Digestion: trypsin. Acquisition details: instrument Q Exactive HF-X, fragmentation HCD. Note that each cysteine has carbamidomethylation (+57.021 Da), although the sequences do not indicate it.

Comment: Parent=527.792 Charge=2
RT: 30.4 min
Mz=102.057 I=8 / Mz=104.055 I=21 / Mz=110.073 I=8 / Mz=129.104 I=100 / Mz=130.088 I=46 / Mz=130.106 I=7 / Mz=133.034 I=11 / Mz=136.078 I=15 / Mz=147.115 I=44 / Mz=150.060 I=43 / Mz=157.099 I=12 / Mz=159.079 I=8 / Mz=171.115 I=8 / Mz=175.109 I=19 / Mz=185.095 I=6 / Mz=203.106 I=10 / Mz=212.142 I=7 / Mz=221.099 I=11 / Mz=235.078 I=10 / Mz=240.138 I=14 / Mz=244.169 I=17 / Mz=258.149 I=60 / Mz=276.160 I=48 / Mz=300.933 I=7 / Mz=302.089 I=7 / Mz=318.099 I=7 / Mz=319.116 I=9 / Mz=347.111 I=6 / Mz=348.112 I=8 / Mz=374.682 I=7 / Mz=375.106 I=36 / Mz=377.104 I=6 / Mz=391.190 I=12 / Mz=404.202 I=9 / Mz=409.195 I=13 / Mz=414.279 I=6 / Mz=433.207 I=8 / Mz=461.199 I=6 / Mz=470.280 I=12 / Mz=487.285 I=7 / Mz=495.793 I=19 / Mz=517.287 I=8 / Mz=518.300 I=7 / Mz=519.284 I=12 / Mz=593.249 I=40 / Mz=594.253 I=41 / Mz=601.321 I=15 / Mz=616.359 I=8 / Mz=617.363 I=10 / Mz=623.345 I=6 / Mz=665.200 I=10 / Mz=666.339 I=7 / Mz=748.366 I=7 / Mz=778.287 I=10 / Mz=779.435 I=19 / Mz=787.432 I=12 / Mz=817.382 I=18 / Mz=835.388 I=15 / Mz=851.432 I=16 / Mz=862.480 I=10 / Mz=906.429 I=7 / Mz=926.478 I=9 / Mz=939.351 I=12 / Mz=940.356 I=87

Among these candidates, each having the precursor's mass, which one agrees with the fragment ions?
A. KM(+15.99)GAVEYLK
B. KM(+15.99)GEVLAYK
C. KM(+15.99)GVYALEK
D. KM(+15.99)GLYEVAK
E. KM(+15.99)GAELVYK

KM(+15.99)GVYALEK, candidate C.

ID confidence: very high, 99%
Labelled peaks: 147.115 [y1] | 276.160 [y2] | 623.345 [y5] | 779.435 [y7] | 926.478 [y8] | 666.339 [b6] | 129.104 [y1-18] | 130.088 [y1-17] | 258.149 [y2-18] | 862.480 [y8-64] | 212.142 [b2-64] | 495.793 [precursor-64(2+)] | 519.284 [precursor-17(2+)] | 102.057 [imm. E] | 104.055 [imm. M] | 136.078 [imm. Y] | 130.106 [y1-18+i]